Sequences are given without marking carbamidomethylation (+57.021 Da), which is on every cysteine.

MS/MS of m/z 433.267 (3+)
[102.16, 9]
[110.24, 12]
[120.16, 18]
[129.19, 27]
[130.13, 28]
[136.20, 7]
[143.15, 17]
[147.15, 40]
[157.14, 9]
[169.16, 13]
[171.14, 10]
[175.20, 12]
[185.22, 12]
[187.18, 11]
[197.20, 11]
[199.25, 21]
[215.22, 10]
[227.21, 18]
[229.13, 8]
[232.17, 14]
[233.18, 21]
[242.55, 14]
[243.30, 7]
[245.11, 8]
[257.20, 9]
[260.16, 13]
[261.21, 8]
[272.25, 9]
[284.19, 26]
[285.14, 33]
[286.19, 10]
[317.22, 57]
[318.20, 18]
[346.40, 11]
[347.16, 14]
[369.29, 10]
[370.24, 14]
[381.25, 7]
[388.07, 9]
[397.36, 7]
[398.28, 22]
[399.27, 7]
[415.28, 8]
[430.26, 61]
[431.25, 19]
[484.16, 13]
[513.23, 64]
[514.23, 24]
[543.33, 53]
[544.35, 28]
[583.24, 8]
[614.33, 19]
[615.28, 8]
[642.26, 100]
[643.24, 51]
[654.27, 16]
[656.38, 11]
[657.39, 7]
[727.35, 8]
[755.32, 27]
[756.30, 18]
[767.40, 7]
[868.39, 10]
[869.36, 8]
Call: RQLDEILLGLK
P(correct): 0.99
Mods: none | Formula: C58H104N16O17 | Monoisotopic mass: 1296.7765 Da | Protein's organism: Salmonella phage | Order not shown by the fragments: R1-Q2
Fragment annotation:
b2++: 143.15
y1: 147.15
b4++ or a2: 257.20
y2: 260.16
y5++: 272.25
b2: 285.14
y3: 317.22
b6-H2O++: 369.29
a3: 370.24
b3-NH3: 381.25
b3: 398.28
b3 isotope: 399.27
y4: 430.26
y4 isotope: 431.25
b4: 513.23
b4 isotope: 514.23
y5: 543.33
b5: 642.26
b5 isotope: 643.24
y6: 656.38
b6: 755.32
y7-H2O: 767.40
b7: 868.39

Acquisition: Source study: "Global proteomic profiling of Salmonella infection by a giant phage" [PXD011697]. Species: Salmonella phage SPN3US. The protein sample was treated with trypsin for digestion. Spectra from Orbitrap Fusion Lumos. Expect fragment mass errors of up to 0.5 m/z.